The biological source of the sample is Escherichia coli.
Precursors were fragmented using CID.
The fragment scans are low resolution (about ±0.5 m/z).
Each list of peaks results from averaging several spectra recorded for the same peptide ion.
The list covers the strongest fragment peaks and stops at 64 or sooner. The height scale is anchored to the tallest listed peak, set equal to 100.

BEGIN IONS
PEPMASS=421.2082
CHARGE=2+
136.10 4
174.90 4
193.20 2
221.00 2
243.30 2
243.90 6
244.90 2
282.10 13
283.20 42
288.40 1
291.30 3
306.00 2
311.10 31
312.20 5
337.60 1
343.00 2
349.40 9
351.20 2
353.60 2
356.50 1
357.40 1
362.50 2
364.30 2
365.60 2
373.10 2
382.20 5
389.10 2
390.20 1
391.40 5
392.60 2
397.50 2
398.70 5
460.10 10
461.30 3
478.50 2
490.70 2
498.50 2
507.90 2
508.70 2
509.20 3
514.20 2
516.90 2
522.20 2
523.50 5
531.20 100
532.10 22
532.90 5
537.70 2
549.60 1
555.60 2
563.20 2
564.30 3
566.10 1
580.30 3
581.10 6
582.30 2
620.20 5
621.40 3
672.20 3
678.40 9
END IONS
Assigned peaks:
y_3 373.10
y_4 460.10
y_5 531.20
y_6 678.40
b_2 311.10
b_3 382.20
y_5-NH3 514.20
b_5-H2O 580.30
a_2 283.20
y_4 iso1 461.30
y_5 iso1 532.10
Peptide: YFASEPK, confident, 98%
PTMs: none
Chemical formula: C40H56N8O12
Matched intensity: 62%
From protein: Protease 3 (ptrA, P05458)
Taxon: Escherichia coli